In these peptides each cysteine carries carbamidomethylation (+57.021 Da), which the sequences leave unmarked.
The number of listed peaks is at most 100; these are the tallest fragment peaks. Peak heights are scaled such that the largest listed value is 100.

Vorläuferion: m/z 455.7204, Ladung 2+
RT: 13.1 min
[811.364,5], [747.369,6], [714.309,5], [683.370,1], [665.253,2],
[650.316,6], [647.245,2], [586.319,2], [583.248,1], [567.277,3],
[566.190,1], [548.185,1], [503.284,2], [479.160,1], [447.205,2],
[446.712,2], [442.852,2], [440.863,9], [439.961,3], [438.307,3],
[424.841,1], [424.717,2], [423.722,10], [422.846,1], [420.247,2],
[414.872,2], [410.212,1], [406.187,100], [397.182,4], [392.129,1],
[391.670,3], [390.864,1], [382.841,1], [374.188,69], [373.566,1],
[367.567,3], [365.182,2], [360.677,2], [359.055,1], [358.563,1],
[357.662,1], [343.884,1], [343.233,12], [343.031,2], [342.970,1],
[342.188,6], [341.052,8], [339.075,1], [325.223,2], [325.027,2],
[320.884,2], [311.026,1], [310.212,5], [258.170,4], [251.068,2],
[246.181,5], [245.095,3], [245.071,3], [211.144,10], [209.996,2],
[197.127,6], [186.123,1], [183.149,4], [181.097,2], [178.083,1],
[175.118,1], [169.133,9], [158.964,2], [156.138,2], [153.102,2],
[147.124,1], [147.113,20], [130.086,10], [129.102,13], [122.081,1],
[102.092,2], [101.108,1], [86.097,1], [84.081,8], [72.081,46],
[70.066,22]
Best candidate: VPM[+15.9949]M[+15.9949]SSVK
How sure: near certain
Calculated monoisotopic mass: 909.4300 Da
Precursor error: -4.1 ppm
Cleavages seen: 6 of 7
Protein match: Plasma protease C1 inhibitor (Serping1, P97290)
Organism: Mus musculus
Neutral mass: 909.426 Da
Order not fixed by the main ion series: none
Peaks accounted for:
  147.113 y1
  246.181 y2
  420.247 y4
  567.277 y5
  714.309 y6
  357.662 y6^2
  811.364 y7
  406.187 y7^2
  197.127 b2
  665.253 b6
  129.102 y1-18
  130.086 y1-17
  503.284 y5-64
  650.316 y6-64
  747.369 y7-64
  374.188 y7-64^2
  397.182 y7-18^2
  647.245 b6-18
  169.133 a2
  423.722 precursor-64^2
  446.712 precursor-18^2
  447.205 precursor-17^2
  245.095 int PM[+15.9949]
  392.129 int PM[+15.9949]M[+15.9949]
  479.160 int PM[+15.9949]M[+15.9949]S
  566.190 int PM[+15.9949]M[+15.9949]SS
  70.066 imm P
  72.081 imm V
  84.081 imm K-17
  101.108 imm K

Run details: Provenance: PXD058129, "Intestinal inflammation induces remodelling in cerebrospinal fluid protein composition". The sample comes from Mus musculus. The sample: material: cerebrospinal fluid; extract: ENRICH-iST bead enrichment. Digestion protease: trypsin. Source instrument: Q Exactive.